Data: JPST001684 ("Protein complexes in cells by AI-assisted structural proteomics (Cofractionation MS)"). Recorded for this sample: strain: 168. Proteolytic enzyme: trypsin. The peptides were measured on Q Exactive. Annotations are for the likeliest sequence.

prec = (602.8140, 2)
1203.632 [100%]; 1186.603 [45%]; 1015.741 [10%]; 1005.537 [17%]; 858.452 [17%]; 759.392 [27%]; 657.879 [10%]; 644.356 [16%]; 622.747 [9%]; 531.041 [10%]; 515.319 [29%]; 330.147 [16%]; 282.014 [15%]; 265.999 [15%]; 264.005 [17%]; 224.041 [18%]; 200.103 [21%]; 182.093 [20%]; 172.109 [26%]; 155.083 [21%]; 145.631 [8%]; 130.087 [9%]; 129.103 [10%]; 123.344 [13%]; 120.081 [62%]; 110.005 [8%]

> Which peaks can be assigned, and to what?
515.319 y5, 644.356 y6 +E, 759.392 y7 +D, 858.452 y8 +V, 1005.537 y9 +F, 200.103 b2 +QA, 129.103 y1-H2O, 130.087 y1-NH3, 182.093 b2-H2O, 330.147 b3-NH3, 172.109 a2, 155.083 int GP, 120.081 imm F

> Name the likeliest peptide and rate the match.
QAFVDEGPTLK [99%]

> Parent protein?
Large ribosomal subunit protein uL22 (rplV, P42060), residues 73 to 83.